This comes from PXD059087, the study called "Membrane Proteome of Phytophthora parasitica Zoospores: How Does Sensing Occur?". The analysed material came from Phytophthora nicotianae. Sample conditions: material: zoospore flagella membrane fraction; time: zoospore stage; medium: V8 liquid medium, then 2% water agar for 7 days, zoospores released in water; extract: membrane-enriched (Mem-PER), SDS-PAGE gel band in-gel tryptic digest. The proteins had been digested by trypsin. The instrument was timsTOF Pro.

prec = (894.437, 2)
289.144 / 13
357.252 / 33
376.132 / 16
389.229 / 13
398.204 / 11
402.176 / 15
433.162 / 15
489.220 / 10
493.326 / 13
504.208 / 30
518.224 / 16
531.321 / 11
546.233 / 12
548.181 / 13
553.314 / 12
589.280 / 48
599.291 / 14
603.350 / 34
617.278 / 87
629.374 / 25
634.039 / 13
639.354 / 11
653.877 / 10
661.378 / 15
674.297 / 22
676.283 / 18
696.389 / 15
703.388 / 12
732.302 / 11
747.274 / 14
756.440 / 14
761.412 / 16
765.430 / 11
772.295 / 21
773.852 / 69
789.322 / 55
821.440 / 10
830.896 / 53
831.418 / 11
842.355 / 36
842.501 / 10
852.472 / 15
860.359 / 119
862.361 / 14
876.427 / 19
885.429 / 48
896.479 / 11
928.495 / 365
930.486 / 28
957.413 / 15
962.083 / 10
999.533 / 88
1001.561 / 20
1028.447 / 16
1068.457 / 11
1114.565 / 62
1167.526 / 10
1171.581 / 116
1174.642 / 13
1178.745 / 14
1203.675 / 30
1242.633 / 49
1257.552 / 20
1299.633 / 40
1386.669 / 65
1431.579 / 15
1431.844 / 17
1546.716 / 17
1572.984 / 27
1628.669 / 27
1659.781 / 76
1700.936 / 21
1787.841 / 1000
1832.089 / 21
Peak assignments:
m/z 357.252: y3
m/z 376.132: internal C(+57.02)SGA
m/z 398.204: internal PAGTA
m/z 402.176: b4
m/z 489.220: b5
m/z 546.233: b6
m/z 589.280: a7
m/z 617.278: b7
m/z 674.297: b8
m/z 703.388: y6
m/z 773.852: y16^2
m/z 789.322: b9
m/z 842.355: b10-H2O
m/z 860.359: b10
m/z 885.429: p-H2O^2
m/z 928.495: y9
m/z 957.413: b11
m/z 999.533: y10
m/z 1028.447: b12
m/z 1114.565: y11
m/z 1171.581: y12
m/z 1242.633: y13
m/z 1257.552: b15
m/z 1299.633: y14
m/z 1386.669: y15
m/z 1431.579: b16
m/z 1546.716: y16
m/z 1659.781: y17
m/z 1787.841: p
Plausible peptides:
  GAIC(+57.02)SGAGDAPAGTAC(+71.04)PLK (40%)